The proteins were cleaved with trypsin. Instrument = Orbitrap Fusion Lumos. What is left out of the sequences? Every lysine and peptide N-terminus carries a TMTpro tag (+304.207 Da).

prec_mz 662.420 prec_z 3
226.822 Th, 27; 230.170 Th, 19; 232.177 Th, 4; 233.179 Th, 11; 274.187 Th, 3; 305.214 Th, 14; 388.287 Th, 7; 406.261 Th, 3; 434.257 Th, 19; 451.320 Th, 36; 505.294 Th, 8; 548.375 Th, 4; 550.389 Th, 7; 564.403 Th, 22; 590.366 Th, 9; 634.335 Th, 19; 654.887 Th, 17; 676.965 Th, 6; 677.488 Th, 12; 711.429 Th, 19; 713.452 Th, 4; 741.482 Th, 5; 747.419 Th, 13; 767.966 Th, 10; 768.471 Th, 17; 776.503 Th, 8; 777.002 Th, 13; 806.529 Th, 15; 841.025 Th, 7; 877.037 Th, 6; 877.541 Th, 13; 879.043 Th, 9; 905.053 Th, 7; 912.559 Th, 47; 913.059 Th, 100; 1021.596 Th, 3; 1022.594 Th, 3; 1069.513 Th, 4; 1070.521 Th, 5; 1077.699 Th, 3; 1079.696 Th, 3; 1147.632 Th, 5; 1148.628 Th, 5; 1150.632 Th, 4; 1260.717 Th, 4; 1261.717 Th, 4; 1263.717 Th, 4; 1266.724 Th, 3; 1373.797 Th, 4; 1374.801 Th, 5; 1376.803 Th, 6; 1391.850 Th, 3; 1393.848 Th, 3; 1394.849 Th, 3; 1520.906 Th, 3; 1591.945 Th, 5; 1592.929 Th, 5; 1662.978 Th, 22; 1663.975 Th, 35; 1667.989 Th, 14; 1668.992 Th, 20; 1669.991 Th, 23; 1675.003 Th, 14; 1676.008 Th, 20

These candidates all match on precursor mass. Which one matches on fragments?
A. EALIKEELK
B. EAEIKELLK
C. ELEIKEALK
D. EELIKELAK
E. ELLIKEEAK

B, i.e. EAEIKELLK. Matching the b and y ions to the spectrum gives 7 for A, 13 for B, 6 for C, 4 for D and 4 for E.

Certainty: 99%
Peak annotations: 451.320 [y1], 564.403 [y2], 711.429 [b7^2+], 634.335 [b3], 434.257 [b1], 654.887 [b6^2+], 768.471 [b8^2+ M+1], 806.529 [y4], 305.214 [intact tag], 747.419 [b4], 777.002 [y8^2+ M+1], 677.488 [y3], 767.966 [b8^2+], 590.366 [b5^2+], 505.294 [b2], 776.503 [y8^2+], 406.261 [a1]